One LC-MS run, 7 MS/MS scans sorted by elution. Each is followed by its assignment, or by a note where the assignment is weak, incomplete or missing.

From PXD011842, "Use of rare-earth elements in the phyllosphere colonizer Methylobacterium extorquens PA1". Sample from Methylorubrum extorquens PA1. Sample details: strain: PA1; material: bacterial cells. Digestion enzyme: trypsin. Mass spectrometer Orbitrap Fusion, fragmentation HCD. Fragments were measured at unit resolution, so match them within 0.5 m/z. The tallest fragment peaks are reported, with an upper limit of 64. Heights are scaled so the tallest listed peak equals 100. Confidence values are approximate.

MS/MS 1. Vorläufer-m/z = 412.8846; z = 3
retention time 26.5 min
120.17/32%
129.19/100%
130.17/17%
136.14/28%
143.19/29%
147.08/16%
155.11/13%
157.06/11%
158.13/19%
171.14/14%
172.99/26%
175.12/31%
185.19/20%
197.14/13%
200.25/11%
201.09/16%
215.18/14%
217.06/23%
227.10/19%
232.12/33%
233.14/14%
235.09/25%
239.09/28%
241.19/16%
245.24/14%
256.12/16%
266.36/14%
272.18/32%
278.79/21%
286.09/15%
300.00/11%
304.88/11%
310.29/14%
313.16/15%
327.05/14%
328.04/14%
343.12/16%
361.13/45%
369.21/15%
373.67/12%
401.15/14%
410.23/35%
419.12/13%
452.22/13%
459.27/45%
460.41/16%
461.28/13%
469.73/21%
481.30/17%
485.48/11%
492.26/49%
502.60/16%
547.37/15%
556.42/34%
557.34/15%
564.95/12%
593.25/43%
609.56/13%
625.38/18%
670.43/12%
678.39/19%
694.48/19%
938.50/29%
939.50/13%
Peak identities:
y1+: 175.12
y2+: 232.12
y3+: 361.13
y4+: 492.26
y5+: 593.25
y8+: 938.50
y8++: 469.73
b2+: 171.14
b5++: 272.18
y1-H2O+: 157.06
y1-NH3+: 158.13
a2+: 143.19
Imm-F: 120.17
y8+ M+1: 939.50
Proposed sequence: VAKPFTTMEGR
Posterior probability: 0.95
PTMs: none
Molecular formula: C54H89N15O16S
Explained intensity: 30%
Order not shown by the fragments: V1-A2, P4-F5

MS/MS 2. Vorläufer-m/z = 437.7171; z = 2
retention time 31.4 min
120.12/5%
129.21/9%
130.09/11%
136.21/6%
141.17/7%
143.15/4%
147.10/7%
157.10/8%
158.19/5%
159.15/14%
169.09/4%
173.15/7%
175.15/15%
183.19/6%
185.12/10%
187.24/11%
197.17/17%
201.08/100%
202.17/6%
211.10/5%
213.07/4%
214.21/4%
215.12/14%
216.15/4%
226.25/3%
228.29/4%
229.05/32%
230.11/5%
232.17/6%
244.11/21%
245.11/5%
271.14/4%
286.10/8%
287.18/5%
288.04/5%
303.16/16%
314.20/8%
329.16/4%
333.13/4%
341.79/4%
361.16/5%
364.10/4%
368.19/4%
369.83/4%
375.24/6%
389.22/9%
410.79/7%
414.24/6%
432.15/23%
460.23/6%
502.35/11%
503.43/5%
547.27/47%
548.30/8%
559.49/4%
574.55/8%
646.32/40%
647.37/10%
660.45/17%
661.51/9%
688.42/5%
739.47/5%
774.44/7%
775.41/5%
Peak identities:
y1+: 175.15
y2+: 232.17
y3+: 303.16
y4+: 432.15
y5+: 547.27
y6+: 646.32
b2+: 229.05
y1-H2O+: 157.10
y2-H2O+: 214.21
y2-NH3+: 215.12
y3-NH3+: 286.10
y4-H2O+: 414.24
b2-H2O+: 211.10
a2+: 201.08
y5+ M+1: 548.30
y6+ M+1: 647.37
Proposed sequence: DLVDEAGR
Posterior probability: 0.95
PTMs: none
Molecular formula: C35H59N11O15
Explained intensity: 51%
Order not shown by the fragments: D1-L2

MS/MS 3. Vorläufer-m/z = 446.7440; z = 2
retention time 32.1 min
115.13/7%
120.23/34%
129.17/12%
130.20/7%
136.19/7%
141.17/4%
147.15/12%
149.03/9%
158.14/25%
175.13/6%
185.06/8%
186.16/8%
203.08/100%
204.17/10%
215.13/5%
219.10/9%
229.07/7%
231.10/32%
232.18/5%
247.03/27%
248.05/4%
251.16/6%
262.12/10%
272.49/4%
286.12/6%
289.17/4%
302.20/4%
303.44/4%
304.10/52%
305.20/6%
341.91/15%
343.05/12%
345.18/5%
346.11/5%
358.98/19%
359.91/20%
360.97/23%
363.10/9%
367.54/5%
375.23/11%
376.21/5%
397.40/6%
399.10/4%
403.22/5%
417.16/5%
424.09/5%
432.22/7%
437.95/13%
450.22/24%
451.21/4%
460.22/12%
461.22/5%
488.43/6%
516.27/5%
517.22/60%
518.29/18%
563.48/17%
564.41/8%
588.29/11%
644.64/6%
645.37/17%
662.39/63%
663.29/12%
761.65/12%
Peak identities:
y1+: 147.15
y2+: 262.12
y3+: 363.10
y4+: 450.22
y6+: 662.39
b2+: 231.10
y1-H2O+: 129.17
y3-H2O+: 345.18
y3-NH3+: 346.11
y4-H2O+: 432.22
y6-NH3+: 645.37
a2+: 203.08
a3+: 302.20
prec-H2O++: 437.95
y4+ M+1: 451.21
y6+ M+1: 663.29
Proposed sequence: MVVLSTDK
Posterior probability: 0.99
PTMs: none
Molecular formula: C38H69N9O13S
Explained intensity: 37%
Order not shown by the fragments: M1-V2, V3-L4

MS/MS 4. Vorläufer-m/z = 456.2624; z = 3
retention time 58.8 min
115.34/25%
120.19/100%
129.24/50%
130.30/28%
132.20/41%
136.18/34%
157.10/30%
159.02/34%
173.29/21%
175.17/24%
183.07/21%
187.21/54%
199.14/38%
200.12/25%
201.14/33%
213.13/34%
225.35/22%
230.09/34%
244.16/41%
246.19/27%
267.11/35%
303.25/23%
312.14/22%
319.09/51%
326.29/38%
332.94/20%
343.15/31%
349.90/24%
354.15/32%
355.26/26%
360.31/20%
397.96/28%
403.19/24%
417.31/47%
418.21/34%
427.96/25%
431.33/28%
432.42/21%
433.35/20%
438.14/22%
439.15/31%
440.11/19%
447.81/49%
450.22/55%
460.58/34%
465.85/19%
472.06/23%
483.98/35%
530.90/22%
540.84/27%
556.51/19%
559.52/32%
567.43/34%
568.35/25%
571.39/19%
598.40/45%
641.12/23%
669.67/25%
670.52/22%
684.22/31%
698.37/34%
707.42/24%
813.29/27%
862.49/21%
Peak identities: nothing assigned
Proposed sequence: no confident match

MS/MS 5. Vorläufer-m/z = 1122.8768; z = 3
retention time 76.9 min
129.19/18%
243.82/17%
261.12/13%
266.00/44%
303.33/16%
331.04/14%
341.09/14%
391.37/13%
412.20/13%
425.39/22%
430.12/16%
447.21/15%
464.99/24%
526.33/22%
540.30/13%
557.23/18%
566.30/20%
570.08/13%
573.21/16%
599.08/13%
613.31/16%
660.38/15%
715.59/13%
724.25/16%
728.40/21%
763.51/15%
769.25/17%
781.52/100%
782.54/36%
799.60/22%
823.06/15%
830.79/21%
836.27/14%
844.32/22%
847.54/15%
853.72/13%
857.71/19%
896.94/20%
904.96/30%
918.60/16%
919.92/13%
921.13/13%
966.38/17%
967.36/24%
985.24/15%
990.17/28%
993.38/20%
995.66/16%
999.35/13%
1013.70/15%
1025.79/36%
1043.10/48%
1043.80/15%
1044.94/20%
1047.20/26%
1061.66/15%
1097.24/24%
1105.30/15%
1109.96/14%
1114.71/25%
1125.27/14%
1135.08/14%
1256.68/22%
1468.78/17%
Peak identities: nothing assigned
Proposed sequence: unassigned

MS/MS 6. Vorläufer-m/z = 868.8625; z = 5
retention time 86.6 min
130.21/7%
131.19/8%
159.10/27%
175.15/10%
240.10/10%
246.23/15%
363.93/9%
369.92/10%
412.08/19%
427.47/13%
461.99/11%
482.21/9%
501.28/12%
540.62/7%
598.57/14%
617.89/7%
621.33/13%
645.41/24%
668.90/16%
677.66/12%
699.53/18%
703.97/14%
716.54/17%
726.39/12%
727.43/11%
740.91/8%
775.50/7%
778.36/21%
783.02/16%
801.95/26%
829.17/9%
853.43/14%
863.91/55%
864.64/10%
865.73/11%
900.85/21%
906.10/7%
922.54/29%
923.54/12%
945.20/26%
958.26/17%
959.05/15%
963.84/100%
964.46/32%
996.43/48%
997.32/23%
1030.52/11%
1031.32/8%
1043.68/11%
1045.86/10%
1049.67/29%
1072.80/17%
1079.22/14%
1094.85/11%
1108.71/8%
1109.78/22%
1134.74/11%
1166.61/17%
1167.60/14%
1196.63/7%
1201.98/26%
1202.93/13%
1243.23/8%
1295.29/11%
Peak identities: nothing assigned
Proposed sequence: no reliable match

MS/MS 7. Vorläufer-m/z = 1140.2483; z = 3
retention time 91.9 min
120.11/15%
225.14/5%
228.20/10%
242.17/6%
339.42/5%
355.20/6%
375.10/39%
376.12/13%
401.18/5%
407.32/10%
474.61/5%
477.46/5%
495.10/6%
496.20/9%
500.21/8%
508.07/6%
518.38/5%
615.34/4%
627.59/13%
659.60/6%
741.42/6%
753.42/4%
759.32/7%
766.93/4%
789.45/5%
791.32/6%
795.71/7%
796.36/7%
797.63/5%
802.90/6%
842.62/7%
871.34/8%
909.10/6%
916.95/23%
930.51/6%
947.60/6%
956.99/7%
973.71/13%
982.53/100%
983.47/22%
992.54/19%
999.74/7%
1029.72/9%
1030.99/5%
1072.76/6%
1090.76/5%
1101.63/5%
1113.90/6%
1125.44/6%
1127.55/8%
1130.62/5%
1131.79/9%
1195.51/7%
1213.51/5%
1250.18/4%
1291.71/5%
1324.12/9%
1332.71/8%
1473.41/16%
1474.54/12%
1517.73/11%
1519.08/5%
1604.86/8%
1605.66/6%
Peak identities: nothing assigned
Proposed sequence: unassigned